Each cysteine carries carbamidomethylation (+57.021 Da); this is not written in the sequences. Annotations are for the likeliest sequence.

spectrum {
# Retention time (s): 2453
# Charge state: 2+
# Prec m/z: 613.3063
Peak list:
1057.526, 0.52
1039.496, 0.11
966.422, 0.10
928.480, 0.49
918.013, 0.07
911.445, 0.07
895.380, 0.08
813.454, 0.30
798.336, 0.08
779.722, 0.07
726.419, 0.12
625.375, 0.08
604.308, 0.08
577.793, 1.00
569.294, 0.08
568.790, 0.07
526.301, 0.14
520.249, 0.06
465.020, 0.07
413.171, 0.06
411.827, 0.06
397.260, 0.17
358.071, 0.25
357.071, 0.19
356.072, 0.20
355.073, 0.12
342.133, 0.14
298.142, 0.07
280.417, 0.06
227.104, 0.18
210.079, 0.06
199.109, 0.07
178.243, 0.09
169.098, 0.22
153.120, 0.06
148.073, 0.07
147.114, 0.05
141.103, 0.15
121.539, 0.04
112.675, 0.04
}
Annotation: [(141.103, "a2"), (147.114, "y1"), (169.098, "b2"), (199.109, "int. PE-CO"), (227.104, "int. PE"), (298.142, "b3"), (342.133, "int. PED"), (397.260, "y3"), (413.171, "b4"), (526.301, "y4"), (568.790, "y10-H2O(2+)"), (569.294, "y10-H2O(2+) isotope"), (577.793, "y10(2+)"), (604.308, "prec-H2O(2+)"), (625.375, "y5"), (726.419, "y6"), (813.454, "y7"), (911.445, "y8-NH3"), (928.480, "y8"), (966.422, "b9"), (1057.526, "y9")]
Best hit: APEDSTVEHIK
Confidence: 99%
Mods: none | Formula: C52H84N14O20 | Explained intensity: 70% | Bonds covered: 10 of 10 | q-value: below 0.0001 | Species: Caenorhabditis elegans | Neutral mass: 1224.598 Da

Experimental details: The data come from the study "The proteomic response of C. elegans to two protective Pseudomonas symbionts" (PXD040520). The biological source of the sample is Caenorhabditis elegans. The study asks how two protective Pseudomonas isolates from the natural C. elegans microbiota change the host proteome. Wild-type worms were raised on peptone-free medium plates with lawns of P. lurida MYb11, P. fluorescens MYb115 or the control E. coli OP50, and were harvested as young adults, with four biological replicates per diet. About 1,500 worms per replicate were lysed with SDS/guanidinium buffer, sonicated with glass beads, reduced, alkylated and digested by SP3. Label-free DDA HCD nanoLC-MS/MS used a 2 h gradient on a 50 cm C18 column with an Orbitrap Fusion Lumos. Conditions of this sample: material: whole body; genotype: wild type; treatment: Pseudomonas lurida MYb11; time: 12 h post L4 (young adult); medium: peptone-free medium plates. Proteolysis: trypsin. MS2 spectra: HCD, acquired on Orbitrap Fusion Lumos.